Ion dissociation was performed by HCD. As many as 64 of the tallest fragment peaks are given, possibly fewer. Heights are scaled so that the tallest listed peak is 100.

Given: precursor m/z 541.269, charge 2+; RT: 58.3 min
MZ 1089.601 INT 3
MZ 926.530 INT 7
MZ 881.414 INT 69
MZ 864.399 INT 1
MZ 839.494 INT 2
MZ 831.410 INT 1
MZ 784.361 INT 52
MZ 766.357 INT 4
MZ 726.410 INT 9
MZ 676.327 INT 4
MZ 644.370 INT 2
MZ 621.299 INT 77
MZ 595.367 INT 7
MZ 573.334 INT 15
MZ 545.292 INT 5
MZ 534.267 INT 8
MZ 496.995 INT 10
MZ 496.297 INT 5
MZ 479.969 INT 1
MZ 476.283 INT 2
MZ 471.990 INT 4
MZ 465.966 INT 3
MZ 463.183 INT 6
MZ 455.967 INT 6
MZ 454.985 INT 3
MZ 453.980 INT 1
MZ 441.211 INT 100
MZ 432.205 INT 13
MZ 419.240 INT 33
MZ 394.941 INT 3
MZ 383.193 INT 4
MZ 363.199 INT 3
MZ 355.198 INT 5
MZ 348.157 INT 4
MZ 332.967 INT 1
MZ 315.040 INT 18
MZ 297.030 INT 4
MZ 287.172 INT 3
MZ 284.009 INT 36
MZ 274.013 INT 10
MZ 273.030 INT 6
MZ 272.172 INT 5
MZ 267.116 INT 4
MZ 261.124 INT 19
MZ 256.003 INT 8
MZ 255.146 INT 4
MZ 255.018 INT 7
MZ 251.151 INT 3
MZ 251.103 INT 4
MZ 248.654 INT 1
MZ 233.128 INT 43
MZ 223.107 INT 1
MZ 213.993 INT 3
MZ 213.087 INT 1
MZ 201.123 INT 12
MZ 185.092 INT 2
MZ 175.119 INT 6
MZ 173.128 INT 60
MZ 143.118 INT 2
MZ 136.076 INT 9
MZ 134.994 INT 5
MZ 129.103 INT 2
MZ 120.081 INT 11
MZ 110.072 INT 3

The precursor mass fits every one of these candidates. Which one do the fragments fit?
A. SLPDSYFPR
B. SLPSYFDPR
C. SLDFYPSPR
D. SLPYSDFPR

D, SLPYSDFPR.

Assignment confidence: 99%
Annotation:
- y7++, 441.21
- y5+, 621.30
- y7+, 881.41
- a2+, 173.13
- y6+, 784.36
- int(PY-CO), 233.13
- y3+, 419.24
- int(PY), 261.12
- y7-H2O++, 432.21
- b2+, 201.12
- F immonium, 120.08
- Y immonium, 136.08
- y4+, 534.27
- y1+, 175.12
- int(PYSD), 463.18
- y2+, 272.17
- y2-NH3+, 255.15
- int(YS), 251.10
- int(PYS), 348.16
- y6-H2O+, 766.36
- int(YS-CO), 223.11